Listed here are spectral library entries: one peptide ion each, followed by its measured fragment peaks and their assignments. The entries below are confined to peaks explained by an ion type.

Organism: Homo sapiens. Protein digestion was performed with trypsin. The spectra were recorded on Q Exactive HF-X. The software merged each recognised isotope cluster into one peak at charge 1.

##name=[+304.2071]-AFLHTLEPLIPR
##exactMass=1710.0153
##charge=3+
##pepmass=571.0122
ProductMz    Height     label
=============================
  110.072     1.000    imm. H
  120.081     0.127    imm. F
  158.093     0.026    y1-NH3
  175.119     0.087        y1
  183.150     0.057 int. PL-CO
  187.144     0.050 int. TL-CO
  211.144     0.108   int. PL
  215.139     0.024   int. TL
  221.104     0.030 int. HT-H2O
  239.114     0.047   int. HT
  251.151     0.017   int. LH
  255.145     0.212    y2-NH3
  272.172     0.172        y2
  305.215     0.027 intact tag
  324.229     0.043  int. PLI
  340.187     0.020  int. LEP
  348.257     0.018        a1
  376.252     0.197        b1
  385.256     0.035        y3
  428.754     0.088 b5-H2O^2+
  453.271     0.025 int. LEPL
  495.326     0.054        a2
  498.341     0.031        y4
  523.321     0.453        b2
  595.393     0.601        y5
  608.409     0.102        a3
  636.405     0.612        b3
  706.425     0.044    y6-H2O
  724.436     0.149        y6
  773.463     0.187        b4
  837.519     0.085        y7
  846.516     0.032        a5
  874.511     0.148        b5
  938.565     0.072        y8
  969.588     0.030    b6-H2O
 1057.617     0.055    y9-H2O
 1058.618     0.068 y9-H2O 13C
 1098.626     0.046    b7-H2O
 1116.638     0.033        b7
Match probability: 0.99

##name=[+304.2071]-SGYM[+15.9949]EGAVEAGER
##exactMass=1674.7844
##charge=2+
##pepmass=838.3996
ProductMz    Height     label
=============================
  112.087     0.098 imm. R-NH3
  158.093     0.161    y1-NH3
  175.119     0.810        y1
  305.214     0.240 intact tag
  344.157     0.147    y3-NH3
  364.252     0.141        a1
  392.247     0.353        b1
  415.195     0.217    y4-NH3
  432.220     0.954        y4
  449.270     0.153        b2
  544.239     0.115    y5-NH3
  561.264     0.115        y5
  584.338     1.000        a3
  612.332     0.290        b3
  660.333     0.109        y6
  695.369     0.100  b4-CH4SO
  788.390     0.791        y8
  824.411     0.120  b5-CH4SO
  829.396     0.099 parent-H2O^2+
  881.433     0.104  b6-CH4SO
  899.420     0.422    y9-H2O
  917.434     0.322        y9
  952.471     0.307  b7-CH4SO
 1000.470     0.258 y10-CH4SO
 1016.471     0.121        b7
 1051.538     0.127  b8-CH4SO
 1163.532     0.105 y11-CH4SO
 1180.583     0.163  b9-CH4SO
 1220.557     0.363 y12-CH4SO
Match probability: 0.99

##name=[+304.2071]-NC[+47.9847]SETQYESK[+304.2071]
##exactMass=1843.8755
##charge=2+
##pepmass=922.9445
ProductMz    Height     label
=============================
  305.214     0.175 intact tag
  391.263     0.102        a1
  419.258     1.000        b1
  451.321     0.321        y1
  520.342     0.023    y2-H2O
  538.353     0.544        y2
  553.226     0.138    b2-NH3
  570.253     0.162        b2
  629.289     0.050        a3
  639.275     0.088    b3-H2O
  649.385     0.073    y3-H2O
  657.285     0.080        b3
  667.396     0.341        y3
  768.313     0.074    b4-H2O
  812.448     0.027    y4-H2O
  830.460     0.206        y4
  869.363     0.063    b5-H2O
  940.509     0.022    y5-H2O
  941.494     0.111    y5-NH3
  958.518     0.058        y5
 1041.553     0.026    y6-H2O
 1059.566     0.257        y6
 1170.596     0.071    y7-H2O
 1275.641     0.203        y8
Match probability: 0.90

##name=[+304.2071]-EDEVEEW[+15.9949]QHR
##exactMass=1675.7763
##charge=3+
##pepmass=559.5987
ProductMz    Height     label
=============================
  110.072     0.599    imm. H
  112.087     0.073 imm. R-NH3
  158.093     0.095    y1-NH3
  175.119     0.564        y1
  295.151     0.100    y2-NH3
  305.214     0.569 intact tag
  312.178     0.177        y2
  423.210     0.085    y3-NH3
  434.258     0.206        b1
  440.237     0.158        y3
  549.285     0.694        b2
  624.301     0.347    y4-H2O
  642.310     0.212        y4
  650.333     0.227        a3
  678.328     1.000        b3
  753.342     0.076    y5-H2O
  771.353     0.113        y5
  777.396     0.223        b4
  900.396     0.117        y6
  906.439     0.090        b5
Match probability: 0.90